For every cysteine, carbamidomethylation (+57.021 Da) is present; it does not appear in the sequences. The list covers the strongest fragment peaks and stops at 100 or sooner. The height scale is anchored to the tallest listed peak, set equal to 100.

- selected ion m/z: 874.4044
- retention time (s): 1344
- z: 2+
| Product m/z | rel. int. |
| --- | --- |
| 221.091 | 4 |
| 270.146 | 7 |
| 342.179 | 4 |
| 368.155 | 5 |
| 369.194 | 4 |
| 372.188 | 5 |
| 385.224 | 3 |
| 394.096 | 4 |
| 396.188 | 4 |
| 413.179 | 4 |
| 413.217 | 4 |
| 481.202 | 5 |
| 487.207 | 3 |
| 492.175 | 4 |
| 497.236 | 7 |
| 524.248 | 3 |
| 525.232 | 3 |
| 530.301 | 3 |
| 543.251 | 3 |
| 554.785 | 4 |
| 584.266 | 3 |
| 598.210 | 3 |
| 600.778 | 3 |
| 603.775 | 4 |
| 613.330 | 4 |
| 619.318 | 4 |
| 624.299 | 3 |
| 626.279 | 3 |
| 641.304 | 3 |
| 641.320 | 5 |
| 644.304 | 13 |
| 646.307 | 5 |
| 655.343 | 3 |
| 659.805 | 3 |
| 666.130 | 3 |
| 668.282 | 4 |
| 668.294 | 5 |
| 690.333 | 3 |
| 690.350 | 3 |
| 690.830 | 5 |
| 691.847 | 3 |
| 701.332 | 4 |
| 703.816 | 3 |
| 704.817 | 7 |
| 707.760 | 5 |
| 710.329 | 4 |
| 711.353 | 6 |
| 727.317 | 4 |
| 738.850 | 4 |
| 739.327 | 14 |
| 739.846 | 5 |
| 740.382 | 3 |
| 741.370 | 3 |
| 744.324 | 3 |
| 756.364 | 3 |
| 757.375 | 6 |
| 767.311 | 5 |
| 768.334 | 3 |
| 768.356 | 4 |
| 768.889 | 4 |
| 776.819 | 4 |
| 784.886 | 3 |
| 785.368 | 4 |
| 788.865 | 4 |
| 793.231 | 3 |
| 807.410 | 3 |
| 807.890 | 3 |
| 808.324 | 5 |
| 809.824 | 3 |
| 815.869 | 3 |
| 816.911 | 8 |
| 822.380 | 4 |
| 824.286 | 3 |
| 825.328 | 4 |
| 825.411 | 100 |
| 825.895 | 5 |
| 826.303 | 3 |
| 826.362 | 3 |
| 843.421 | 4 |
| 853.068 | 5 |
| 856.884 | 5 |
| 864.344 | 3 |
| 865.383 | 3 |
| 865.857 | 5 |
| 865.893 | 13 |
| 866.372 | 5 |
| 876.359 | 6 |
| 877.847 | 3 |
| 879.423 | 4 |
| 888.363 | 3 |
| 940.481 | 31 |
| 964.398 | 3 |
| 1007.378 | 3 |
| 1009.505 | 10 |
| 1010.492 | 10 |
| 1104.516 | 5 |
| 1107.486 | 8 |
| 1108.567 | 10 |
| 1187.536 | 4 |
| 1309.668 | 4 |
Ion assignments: y5 644.304, y7 +AK 843.421, y8 +P 940.481, y9 +S[+79.9663] 1107.486, y10++ +V 603.775, y11++ +E 668.294, y12++ +A 703.816, y13++ +A 739.327, y14++ +V 788.865, b4 342.179, b5 +A 413.217, b7 +EV 641.320, b8 +S[+79.9663] 808.324, b11 +PAK 1104.516, y3-NH3 369.194, y5-H2O 626.279, y9-H3PO4 1009.505, y10-H3PO4 1108.567, y10-H3PO4++ 554.785, y11-H3PO4++ 619.318, y13-H3PO4++ 690.350, b5-NH3 396.188, b6-H2O 524.248, b6-NH3 525.232, b7-NH3 624.299, b9-H3PO4 807.410, b9-NH3 888.363, a7 613.330, p-H3PO4++ 825.411, p-H2O++ 865.383, p-NH3++ 865.893
Assignment: NGVAAEVS[+79.9663]PAKEENPR
Confidence: 99%
Alternative assignments: none
Modified residues: phosphorylation on S8 | Cleavages seen: 9 of 15 | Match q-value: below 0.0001 | Protein's organism: Homo sapiens

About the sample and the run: The biological material was derived from Homo sapiens. The enzyme used for digestion was trypsin. MS used: autoflex.